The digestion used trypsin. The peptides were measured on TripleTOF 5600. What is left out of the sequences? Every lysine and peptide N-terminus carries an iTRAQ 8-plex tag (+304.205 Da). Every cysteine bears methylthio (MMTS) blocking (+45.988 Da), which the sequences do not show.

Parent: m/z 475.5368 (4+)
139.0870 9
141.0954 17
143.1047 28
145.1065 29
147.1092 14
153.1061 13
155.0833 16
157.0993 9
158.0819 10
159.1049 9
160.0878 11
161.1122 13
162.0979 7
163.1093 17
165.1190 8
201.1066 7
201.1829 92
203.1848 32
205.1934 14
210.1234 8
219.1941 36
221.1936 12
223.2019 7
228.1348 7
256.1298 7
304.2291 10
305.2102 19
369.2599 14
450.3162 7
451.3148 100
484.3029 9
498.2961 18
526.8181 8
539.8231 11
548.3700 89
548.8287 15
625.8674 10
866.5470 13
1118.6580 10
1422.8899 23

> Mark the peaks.
451.31 (y1 +K) | 548.37 (y2 +P) | 369.26 (b1++ +K) | 866.55 (b2 +E) | 498.30 (b3++ +E) | 548.83 (b4++ +T) | 625.87 (b6++ +PG) | 539.82 (b4-H2O++) | 256.13 (internal TPG) | 305.21 (cleaved tag)

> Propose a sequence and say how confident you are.
KEETPGTPK
Estimated probability: 0.99